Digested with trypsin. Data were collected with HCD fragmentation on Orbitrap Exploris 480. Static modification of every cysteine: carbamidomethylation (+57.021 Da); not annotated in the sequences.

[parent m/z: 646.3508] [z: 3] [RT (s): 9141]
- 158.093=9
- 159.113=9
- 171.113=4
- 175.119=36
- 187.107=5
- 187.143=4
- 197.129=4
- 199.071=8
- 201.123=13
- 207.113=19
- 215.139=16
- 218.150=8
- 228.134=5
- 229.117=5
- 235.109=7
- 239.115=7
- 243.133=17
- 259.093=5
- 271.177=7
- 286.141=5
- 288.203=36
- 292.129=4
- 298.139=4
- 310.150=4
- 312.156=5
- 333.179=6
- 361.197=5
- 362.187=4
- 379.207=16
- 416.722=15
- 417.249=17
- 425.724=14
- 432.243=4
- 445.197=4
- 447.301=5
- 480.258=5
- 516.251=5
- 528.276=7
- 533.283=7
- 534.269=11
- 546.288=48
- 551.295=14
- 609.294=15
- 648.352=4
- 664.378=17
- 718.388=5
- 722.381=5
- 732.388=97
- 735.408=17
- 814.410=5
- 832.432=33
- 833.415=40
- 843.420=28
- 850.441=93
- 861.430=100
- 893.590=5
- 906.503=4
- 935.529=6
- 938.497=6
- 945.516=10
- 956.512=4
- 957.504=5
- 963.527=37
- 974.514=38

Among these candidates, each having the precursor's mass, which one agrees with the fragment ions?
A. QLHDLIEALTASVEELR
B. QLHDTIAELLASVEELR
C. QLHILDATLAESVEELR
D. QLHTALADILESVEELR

Answer D: QLHTALADILESVEELR.

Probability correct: 99%
Peaks accounted for:
158.093  y1-17
159.113  int. SV-28
175.119  y1
187.107  int. SV
201.123  int. DI-28
215.139  int. LE-28
229.117  int. DI
239.115  int. HT
243.133  int. LE
259.093  int. EE
271.177  y2-17
288.203  y2
310.150  int. HTA
361.197  b3-18
379.207  b3
416.722  b8-18^2
417.249  y3
425.724  b8^2
480.258  b4
528.276  y4-18
533.283  b5-18
534.269  b5-17
546.288  y4
551.295  b5
664.378  b6
718.388  b7-17
732.388  y6
735.408  b7
832.432  b8-18
833.415  b8-17
843.420  y7-18
850.441  b8
861.430  y7
935.529  a9
945.516  b9-18
956.512  y8-18
963.527  b9
974.514  y8